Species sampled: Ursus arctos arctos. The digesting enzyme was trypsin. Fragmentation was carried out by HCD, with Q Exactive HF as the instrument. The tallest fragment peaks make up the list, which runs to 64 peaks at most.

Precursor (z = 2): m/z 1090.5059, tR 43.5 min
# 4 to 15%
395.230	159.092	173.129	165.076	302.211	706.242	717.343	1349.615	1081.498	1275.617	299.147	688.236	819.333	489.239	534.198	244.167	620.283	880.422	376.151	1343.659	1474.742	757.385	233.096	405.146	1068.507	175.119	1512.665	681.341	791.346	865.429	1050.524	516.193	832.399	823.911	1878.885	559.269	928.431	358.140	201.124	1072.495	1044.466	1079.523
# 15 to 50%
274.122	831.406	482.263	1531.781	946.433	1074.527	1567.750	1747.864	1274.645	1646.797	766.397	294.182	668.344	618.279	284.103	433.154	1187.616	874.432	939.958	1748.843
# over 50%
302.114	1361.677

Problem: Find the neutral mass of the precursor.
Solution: 2178.997 Da, from (m/z − 1.00728) × 2.

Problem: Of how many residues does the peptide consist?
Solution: 18 residues long.

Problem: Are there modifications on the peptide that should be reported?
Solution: The answer is no.

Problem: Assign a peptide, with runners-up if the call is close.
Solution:
1. DWMTDGISSLKDYWSTFK (near certain)

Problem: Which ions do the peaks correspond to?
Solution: 294.182 = y2 | 395.230 = y3 | 482.263 = y4 | 668.344 = y5 | 831.406 = y6 | 946.433 = y7 | 1074.527 = y8 | 1187.616 = y9 | 1274.645 = y10 | 1361.677 = y11 | 681.341 = y11(2+) | 1474.742 = y12 | 1531.781 = y13 | 766.397 = y13(2+) | 1646.797 = y14 | 823.911 = y14(2+) | 1747.864 = y15 | 874.432 = y15(2+) | 1878.885 = y16 | 939.958 = y16(2+) | 302.114 = b2 | 433.154 = b3 | 534.198 = b4 | 706.242 = b6 | 819.333 = b7 | 1349.615 = b12 | 1512.665 = b13 | 928.431 = y7-18 | 1343.659 = y11-18 | 757.385 = y13-18(2+) | 865.429 = y15-18(2+) | 284.103 = b2-18 | 516.193 = b4-18 | 688.236 = b6-18 | 274.122 = a2 | 791.346 = a7 | 1081.498 = prec-18(2+) | 173.129 = int(IS-28) | 201.124 = int(IS) | 233.096 = int(MT) | 405.146 = int(MTDG) | 159.092 = imm(W)